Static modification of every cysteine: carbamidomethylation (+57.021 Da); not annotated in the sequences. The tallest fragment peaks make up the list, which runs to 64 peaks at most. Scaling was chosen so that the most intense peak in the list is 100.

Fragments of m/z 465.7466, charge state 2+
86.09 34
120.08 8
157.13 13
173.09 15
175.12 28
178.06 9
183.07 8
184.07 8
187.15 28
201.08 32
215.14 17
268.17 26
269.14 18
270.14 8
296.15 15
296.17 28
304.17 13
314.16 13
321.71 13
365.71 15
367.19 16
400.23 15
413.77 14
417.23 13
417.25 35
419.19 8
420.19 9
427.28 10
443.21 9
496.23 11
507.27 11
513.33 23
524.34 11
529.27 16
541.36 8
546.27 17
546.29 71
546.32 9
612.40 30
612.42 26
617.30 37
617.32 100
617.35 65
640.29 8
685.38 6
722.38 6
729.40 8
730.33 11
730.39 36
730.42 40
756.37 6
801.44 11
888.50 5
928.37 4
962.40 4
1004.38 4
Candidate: EAIAELER
P(correct): 0.99
Mods: none; Error: -3.4 ppm; Share of listed intensity explained: 45%; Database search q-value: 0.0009; Protein's organism: Homo sapiens; Residues the ladder does not order: L6-E7
Peaks accounted for: 86.09 [Imm-L/I], 173.09 [a2+], 175.12 [y1+], 201.08 [b2+], 296.17 [b3-H2O+], 314.16 [b3+], 365.71 [y6++], 367.19 [b4-H2O+], 417.25 [y3+], 443.21 [internal AELE], 496.23 [b5-H2O+], 529.27 [y4-NH3+], 546.29 [y4+], 617.32 [y5+], 730.39 [y6+], 756.37 [b7+], 801.44 [y7+]

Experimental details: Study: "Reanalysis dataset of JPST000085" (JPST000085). Taxonomy: Homo sapiens. Deep single-shot proteome profiling of a human induced pluripotent stem cell line using a two-meter monolithic silica C18 capillary column without prefractionation. There are no experimental groups; runs appear to be repeated analyses of three samples. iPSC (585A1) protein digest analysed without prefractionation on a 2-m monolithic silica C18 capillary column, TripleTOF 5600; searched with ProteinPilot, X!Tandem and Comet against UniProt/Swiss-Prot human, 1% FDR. The sample: strain: 585A1 induced pluripotent stem cell line; material: cells. The protein sample was treated with trypsin for digestion. The data come from TripleTOF 5600.